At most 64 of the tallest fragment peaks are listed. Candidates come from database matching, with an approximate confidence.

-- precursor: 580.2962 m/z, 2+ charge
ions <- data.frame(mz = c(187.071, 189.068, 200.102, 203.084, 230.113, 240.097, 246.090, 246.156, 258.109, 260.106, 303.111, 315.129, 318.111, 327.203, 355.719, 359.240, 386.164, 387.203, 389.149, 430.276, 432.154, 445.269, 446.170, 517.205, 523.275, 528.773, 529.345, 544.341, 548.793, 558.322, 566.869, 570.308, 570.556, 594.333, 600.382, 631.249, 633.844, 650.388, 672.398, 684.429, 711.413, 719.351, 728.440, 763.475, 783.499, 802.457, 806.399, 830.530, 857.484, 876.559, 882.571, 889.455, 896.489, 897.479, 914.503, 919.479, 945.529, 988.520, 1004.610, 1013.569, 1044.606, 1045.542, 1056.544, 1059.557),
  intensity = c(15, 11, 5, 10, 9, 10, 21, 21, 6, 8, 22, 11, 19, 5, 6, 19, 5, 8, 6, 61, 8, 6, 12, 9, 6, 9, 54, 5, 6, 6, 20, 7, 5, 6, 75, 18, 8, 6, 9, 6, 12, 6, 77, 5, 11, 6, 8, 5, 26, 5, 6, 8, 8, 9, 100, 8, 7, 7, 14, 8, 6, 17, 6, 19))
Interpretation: [+43.0058]-AMGEQAVALAR
Reliability: 0.99
Mods: carbamylation on the N-terminus
Elemental formula: C47H82N16O16S
Calculated mass: 1158.5815 Da
Bonds covered: 9 of 10
Source protein: Propionyl-CoA carboxylase alpha chain, mitochondrial (PCCA, P05165)
Location: 315-325
Protein's organism: Homo sapiens
Observed mass: 1158.578 Da
Assignments:
y2 246.156
y3 359.240
y4 430.276
y5 529.345
y6 600.382
y7 728.440
y8 857.484
y9 914.503
y10 1045.542
y10++ 523.275
b2 246.090
b3 303.111
b4 432.154
b6 631.249
y7-NH3 711.413
y9-H2O 896.489
y9-NH3 897.479
internal-GE 187.071
internal-MG 189.068
internal-QA 200.102
internal-EQ-CO 230.113
internal-EQ-H2O 240.097
internal-EQ 258.109
internal-GEQ 315.129
internal-MGE 318.111
internal-GEQA 386.164
internal-MGEQ 446.170

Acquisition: Organism: Homo sapiens. Recorded for this sample: strain: BT-474; material: cultured breast cancer cells; extract: full proteome, hydrophilic strong anion exchange fractionation; fraction: 4. Proteolysis was carried out with trypsin. The fragments were produced by HCD.